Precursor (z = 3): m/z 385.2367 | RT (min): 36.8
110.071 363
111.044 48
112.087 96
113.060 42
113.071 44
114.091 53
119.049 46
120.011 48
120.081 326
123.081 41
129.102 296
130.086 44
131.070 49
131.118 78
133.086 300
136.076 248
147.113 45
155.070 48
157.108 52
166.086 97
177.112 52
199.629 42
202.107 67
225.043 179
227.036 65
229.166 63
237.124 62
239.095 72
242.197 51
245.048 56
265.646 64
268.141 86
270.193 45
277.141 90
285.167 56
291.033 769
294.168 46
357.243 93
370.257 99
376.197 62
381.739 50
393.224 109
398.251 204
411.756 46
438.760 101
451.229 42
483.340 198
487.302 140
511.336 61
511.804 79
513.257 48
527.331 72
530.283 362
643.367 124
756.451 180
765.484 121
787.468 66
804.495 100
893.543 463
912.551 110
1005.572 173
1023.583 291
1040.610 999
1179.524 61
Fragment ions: 166.086 is y1; 237.124 is y2; 393.224 is y3; 530.283 is y4; 265.646 is y4 2+; 643.367 is y5; 756.451 is y6; 912.551 is y7; 1040.610 is y8; 398.251 is b3; 199.629 is b3 2+; 511.336 is b4; 376.197 is y3-NH3; 513.257 is y4-NH3; 1023.583 is y8-NH3; 370.257 is a3; 483.340 is a4; 242.197 is internal-RL-CO; 270.193 is internal-RL; 285.167 is internal-QR; 294.168 is internal-HR; 110.071 is imm H; 112.087 is imm R-NH3; 120.081 is imm F
Leading candidate: LQRLLHRAF
Chance of being right: 99%
Also possible: none close
Molecular formula: C53H88N18O11 | Theoretical neutral mass: 1152.6880 Da | Explained intensity: 47% | Taxon: Homo sapiens | Order not shown by the fragments: none

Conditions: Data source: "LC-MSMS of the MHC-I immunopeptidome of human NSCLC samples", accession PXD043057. Sample origin: Homo sapiens. The peptides were not produced by a protease digestion step. The peptides were measured on orbitrap.